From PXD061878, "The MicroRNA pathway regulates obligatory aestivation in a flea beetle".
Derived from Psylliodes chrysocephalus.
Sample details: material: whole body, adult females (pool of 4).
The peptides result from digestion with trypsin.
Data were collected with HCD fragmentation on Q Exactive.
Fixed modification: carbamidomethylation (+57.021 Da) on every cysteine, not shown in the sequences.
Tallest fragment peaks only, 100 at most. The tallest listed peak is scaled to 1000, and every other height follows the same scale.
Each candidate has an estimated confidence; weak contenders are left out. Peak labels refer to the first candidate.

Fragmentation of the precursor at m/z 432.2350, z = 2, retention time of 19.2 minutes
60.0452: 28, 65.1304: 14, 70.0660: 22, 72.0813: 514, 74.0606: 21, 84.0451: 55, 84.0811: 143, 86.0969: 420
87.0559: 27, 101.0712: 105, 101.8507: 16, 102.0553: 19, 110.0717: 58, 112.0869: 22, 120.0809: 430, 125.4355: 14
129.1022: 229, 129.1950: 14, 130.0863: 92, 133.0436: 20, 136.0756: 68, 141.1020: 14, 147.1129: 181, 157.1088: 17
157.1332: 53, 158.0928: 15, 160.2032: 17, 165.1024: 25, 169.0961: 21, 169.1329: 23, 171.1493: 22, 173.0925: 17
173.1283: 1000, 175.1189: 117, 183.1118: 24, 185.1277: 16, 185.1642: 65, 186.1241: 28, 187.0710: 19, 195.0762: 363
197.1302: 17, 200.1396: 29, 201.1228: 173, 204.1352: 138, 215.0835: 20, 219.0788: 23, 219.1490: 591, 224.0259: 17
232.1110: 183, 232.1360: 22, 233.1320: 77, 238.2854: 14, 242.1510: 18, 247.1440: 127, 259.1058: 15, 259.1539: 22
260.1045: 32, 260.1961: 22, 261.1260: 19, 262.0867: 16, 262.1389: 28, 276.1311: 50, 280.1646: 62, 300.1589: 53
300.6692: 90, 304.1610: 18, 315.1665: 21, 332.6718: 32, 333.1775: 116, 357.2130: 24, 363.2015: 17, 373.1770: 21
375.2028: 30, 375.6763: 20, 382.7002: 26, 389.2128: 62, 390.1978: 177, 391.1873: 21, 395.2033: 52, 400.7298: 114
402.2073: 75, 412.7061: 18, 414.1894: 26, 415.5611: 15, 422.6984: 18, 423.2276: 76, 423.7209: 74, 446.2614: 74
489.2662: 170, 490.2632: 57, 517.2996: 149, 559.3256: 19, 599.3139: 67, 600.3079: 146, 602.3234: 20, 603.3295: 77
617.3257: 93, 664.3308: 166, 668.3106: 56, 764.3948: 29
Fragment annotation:
ion	m/z
y1	147.1129
y2	204.1352
y3	333.1775
y4	390.1978
y5	489.2662
y6	617.3257
y7	764.3948
y7(2+)	382.7002
b2	247.1440
b3	375.2028
y1-H2O	129.1022
y1-NH3	130.0863
y2-H2O	186.1241
y3-H2O	315.1665
y6-H2O	599.3139
y6-H2O(2+)	300.1589
a2	219.1490
precursor-H2O(2+)	423.2276
precursor-NH3(2+)	423.7209
Imm-V	72.0813
Imm-E-H2O	84.0451
Imm-K-NH3	84.0811
Imm-Q	101.0712
Imm-E	102.0553
Imm-F	120.0809
Match: VFQVGEGK
Confidence: 99%
Mods: none
Error: +0.7 ppm
Backbone bonds with an ion: 7 of 7
From protein: Microtubule-actin cross-linking factor 1 (PSYICH_LOCUS2778, A0A9P0CN41)
Species: Psylliodes chrysocephalus
Observed mass: 862.455 Da